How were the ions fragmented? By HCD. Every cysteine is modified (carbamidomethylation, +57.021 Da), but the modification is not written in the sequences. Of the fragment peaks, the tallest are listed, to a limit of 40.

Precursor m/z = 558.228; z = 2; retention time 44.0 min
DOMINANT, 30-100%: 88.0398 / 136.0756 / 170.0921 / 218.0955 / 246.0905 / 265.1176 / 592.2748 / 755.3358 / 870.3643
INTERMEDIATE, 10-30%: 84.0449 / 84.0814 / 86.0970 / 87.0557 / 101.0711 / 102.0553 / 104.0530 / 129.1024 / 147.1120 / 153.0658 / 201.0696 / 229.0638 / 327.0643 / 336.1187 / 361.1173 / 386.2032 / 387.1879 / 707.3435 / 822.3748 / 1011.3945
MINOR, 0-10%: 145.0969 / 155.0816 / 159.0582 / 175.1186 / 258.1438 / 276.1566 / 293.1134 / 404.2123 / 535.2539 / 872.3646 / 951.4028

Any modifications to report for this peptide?
No modifications to list.

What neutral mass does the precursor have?
Neutral mass = 2 × (m/z − 1.00728) = 1114.441 Da.

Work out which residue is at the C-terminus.
K, lysine.

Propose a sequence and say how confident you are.
NMDYGMQEK (confidence 99%)

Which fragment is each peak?
y1+: 147.1120
y2+: 276.1566
y3+: 404.2123
y4+: 535.2539
y5+: 592.2748
y6+: 755.3358
y7+: 870.3643
b2+: 246.0905
b3+: 361.1173
y1-H2O+: 129.1024
y2-H2O+: 258.1438
y3-H2O+: 386.2032
y3-NH3+: 387.1879
b2-NH3+: 229.0638
a1+: 87.0557
a2+: 218.0955
internal DYG: 336.1187
immonium E-H2O: 84.0449
immonium K-NH3: 84.0814
immonium D: 88.0398
immonium Q: 101.0711
immonium E: 102.0553
immonium M: 104.0530
immonium Y: 136.0756

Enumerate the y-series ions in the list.
y1, y2, y3, y4, y5, y6 and y7.